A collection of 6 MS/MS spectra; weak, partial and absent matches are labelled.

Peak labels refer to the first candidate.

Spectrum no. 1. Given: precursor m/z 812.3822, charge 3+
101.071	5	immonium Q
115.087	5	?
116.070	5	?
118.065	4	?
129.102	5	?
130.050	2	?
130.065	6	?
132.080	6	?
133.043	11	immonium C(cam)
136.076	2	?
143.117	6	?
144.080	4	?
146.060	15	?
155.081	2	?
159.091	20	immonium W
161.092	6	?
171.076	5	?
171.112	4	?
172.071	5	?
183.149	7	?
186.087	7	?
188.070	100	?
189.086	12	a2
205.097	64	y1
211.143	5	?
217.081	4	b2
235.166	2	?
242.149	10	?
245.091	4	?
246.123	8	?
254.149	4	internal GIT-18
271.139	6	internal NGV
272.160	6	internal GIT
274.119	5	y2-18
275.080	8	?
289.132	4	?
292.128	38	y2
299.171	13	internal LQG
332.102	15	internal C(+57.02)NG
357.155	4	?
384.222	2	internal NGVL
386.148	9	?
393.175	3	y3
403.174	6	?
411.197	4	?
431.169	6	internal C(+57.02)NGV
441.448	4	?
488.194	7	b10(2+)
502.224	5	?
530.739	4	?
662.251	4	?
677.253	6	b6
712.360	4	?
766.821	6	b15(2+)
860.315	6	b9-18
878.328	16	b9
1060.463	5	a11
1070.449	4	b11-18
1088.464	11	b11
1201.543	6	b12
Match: DTC(+57.02)KGDSGGPLIC(+57.02)NGVLQGITSW (confidence 90%)
Cleavages seen: 10 of 22 | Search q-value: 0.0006 | Precursor neutral mass: 2434.125 Da | Specificity: one end was not made by the enzyme | Stretches of unproven order: D1-T2, C3-D6, S7-G9, C13-G15, V16-I20

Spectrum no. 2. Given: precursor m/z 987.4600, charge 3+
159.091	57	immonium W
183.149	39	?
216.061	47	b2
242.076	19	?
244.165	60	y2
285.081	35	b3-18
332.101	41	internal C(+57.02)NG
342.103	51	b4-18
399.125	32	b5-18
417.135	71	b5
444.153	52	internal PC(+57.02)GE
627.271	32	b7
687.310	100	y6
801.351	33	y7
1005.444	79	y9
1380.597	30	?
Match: (+43.01)-GDSGGPLIC(+57.02)NGVLQGITSWGFNPC(+57.02)GEPK (confidence 40%); or other (confidence 60%)
Precursor neutral mass: 2959.358 Da

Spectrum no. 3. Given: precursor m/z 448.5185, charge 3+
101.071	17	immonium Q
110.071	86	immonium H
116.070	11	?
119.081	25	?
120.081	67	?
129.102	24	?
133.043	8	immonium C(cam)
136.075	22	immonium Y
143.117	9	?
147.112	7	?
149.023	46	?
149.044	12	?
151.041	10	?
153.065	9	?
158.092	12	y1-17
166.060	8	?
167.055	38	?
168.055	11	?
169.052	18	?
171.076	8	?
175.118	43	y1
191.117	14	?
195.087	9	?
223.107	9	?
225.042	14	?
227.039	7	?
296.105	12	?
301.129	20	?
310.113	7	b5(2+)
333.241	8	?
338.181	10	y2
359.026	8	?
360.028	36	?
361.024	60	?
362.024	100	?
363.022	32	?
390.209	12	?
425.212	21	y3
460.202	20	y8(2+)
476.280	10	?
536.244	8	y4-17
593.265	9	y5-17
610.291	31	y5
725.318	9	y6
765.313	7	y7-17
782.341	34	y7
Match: TC(+57.02)YHGN(+0.98)GQSYR (confidence 99%)
Cleavages seen: 7 of 10 | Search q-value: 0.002 | Precursor neutral mass: 1342.534 Da | Stretches of unproven order: T1-Y3, G7-Q8

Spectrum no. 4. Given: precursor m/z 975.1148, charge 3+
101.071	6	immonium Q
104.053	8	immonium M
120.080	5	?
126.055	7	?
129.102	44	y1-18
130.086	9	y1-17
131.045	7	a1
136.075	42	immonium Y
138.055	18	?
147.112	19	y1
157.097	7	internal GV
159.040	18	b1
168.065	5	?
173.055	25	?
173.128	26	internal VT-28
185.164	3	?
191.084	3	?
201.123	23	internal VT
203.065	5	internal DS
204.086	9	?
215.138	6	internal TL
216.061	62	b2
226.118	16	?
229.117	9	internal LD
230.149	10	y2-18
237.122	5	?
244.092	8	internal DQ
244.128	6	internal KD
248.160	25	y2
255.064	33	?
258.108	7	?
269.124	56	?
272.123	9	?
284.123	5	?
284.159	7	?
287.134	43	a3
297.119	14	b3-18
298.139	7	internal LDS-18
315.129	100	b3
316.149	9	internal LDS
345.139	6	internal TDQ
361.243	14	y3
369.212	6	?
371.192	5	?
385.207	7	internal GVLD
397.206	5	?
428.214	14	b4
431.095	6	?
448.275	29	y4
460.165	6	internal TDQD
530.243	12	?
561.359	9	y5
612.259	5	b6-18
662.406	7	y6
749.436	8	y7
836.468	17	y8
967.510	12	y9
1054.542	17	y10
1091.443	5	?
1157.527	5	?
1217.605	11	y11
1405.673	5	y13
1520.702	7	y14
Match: (+43.01)-DGVLDSVTDQDSKDSTYSMSSTLSLTK (confidence 90%)
Cleavages seen: 17 of 26 | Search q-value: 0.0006 | Precursor neutral mass: 2922.323 Da | Stretches of unproven order: D5-K13, S15-T16

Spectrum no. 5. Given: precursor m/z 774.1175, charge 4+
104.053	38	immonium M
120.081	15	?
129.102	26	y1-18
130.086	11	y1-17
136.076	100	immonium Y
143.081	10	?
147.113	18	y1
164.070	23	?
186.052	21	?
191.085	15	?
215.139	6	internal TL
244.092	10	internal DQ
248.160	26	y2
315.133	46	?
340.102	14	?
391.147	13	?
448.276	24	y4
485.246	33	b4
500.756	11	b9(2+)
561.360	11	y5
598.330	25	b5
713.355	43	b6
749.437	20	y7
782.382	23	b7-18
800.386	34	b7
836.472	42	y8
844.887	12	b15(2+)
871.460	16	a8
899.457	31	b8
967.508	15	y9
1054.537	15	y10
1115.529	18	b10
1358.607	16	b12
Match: (+57.02)-RDGVLDSVTDQDSKDSTYSMSSTLSLTK (confidence 65%); or RD(+57.02)GVLDSVTDQDSKDSTYSMSSTLSLTK (confidence 5%); or other (confidence 30%)
Precursor neutral mass: 3092.441 Da

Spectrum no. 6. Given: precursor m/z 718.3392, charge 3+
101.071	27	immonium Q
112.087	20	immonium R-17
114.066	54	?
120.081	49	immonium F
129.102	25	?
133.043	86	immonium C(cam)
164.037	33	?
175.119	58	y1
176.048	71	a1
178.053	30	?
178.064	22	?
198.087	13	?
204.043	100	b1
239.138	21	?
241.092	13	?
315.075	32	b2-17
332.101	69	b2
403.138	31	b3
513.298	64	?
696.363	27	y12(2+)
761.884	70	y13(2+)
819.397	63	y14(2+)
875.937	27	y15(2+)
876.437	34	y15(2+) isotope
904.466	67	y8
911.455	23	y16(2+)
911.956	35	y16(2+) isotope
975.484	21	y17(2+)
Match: (+43.01)-C(+57.02)QALDMMISRPPGFSPFR (confidence 40%); or other (confidence 60%)
Precursor neutral mass: 2151.996 Da

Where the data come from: The sample was taken from Rattus norvegicus. Digested with trypsin.